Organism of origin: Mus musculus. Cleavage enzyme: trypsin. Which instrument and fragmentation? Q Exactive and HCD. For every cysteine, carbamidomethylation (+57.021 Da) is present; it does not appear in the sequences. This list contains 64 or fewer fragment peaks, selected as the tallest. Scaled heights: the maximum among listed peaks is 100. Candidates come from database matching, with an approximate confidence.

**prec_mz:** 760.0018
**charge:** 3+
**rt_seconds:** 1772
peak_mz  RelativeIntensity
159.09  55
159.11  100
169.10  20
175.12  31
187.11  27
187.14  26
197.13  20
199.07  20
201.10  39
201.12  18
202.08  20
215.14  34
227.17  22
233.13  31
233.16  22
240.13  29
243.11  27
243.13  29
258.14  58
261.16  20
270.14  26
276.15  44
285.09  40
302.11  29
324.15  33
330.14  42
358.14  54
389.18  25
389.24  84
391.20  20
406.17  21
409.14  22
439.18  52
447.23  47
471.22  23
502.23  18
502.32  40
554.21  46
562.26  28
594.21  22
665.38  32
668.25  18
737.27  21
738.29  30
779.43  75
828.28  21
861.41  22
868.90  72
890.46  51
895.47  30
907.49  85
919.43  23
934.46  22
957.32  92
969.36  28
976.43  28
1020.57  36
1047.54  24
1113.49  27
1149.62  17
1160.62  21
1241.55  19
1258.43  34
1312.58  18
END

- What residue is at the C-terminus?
  That is lysine (K).

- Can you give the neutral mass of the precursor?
  Taking the proton mass 1.00728 off the m/z and then multiplying by 3 gives 2276.984 Da.

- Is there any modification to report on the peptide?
  No, nothing to report.

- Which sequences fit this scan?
  WDPPEDDGGCEIQNYILEK
How sure: 99%

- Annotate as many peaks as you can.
  159.09 = W immonium; 258.14 = y2-H2O; 276.15 = y2; 302.11 = b2; 324.15 = int(PPE); 389.24 = y3; 391.20 = int(NYI); 406.17 = int(QNY); 439.18 = int(DPPE); 502.32 = y4; 554.21 = int(PPEDD); 665.38 = y5; 779.43 = y6; 890.46 = y7-NH3; 907.49 = y7; 969.36 = b9; 1020.57 = y8; 1149.62 = y9; 1258.43 = b11

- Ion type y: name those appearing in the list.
  y2, y3, y4, y5, y6, y7, y8 and y9.